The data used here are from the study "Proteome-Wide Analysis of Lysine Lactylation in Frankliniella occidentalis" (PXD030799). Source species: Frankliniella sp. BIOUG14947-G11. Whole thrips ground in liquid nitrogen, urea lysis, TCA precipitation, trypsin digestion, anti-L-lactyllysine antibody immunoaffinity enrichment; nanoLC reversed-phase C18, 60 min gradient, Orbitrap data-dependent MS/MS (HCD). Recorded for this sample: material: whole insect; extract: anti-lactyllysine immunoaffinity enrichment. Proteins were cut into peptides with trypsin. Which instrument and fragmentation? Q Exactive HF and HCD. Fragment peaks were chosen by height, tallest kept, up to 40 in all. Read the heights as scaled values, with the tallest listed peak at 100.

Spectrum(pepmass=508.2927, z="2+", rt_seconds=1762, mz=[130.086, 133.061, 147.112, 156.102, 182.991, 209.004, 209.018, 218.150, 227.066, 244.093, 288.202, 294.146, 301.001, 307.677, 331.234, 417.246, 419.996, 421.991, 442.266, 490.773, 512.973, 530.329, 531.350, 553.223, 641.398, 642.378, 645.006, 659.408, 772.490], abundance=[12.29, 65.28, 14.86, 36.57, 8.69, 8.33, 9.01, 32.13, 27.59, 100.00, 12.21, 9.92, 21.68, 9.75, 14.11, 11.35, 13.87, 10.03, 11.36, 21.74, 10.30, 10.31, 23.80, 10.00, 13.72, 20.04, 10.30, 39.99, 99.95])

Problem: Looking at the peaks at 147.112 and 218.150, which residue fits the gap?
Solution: That is a gap of 71.038, so it matches alanine (A) (residue mass 71.037).

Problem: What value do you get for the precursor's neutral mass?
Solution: 1014.571 Da [(m/z − 1.00728) × 2].

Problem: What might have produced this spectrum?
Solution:
  DQIQK[Lactyl]LAK - 90%

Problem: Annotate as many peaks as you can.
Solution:
y1 +K 147.11
y2 +A 218.15
y3 +L 331.23
y4 +K[Lactyl] 531.35
y5 +Q 659.41
y6 +I 772.49
b2 +DQ 244.09
y1-NH3 130.09
y5-NH3 642.38
y7-NH3^2+ 442.27
b2-NH3 227.07

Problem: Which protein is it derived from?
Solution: Small ribosomal subunit protein uS15 (LOC113207411, A0A9C6U065, Frankliniella occidentalis), residues 35 to 42 (shared; other genes: 1).

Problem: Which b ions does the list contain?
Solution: b2.

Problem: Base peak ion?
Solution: The annotation at m/z 244.093 is b2, which stands for the first 2 residues (DQ), charge 1+.